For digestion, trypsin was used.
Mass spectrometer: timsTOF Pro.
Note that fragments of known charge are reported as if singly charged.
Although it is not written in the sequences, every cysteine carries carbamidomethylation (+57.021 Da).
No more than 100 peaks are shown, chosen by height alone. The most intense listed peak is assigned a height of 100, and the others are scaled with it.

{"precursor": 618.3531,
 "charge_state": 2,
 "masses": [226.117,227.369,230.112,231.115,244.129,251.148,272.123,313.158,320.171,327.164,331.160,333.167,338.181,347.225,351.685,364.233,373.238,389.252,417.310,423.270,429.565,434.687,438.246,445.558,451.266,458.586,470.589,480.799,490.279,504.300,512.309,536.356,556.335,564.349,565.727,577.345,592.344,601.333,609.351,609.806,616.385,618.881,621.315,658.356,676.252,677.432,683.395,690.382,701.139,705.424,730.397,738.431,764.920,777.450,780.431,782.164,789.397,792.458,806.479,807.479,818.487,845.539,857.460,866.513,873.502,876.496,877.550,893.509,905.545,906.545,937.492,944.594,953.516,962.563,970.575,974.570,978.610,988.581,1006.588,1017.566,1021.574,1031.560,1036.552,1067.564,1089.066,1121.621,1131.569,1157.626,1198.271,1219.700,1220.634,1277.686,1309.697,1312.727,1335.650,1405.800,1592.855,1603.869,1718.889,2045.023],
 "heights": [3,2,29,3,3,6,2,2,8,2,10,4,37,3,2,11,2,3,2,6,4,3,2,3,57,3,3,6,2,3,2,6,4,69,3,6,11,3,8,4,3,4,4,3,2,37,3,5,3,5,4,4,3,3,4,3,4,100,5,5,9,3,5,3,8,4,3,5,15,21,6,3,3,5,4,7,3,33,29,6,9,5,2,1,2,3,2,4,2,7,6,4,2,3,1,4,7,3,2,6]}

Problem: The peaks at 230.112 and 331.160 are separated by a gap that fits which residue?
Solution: They sit 101.048 apart, and that matches threonine (T) (residue mass 101.048).

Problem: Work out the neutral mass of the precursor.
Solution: The expression (m/z − 1.00728) × 2 evaluates to 1234.692 Da.

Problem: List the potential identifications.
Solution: SIHIILDLTPN
Confidence: 0.99

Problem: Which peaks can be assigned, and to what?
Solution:
y2	230.112
y3	331.160
b3	338.181
b4	451.266
b5	564.349
b6	677.432
b7	792.458
b8	905.545
b9	1006.588
y9-H2O	1017.566
b3-H2O	320.171
b9-H2O	988.581
a4	423.270
a5	536.356
a8	877.550
prec-H2O++	609.351
internal IH	251.148
internal IHI	364.233
y2 isotope	231.115

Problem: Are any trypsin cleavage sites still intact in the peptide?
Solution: No site was missed.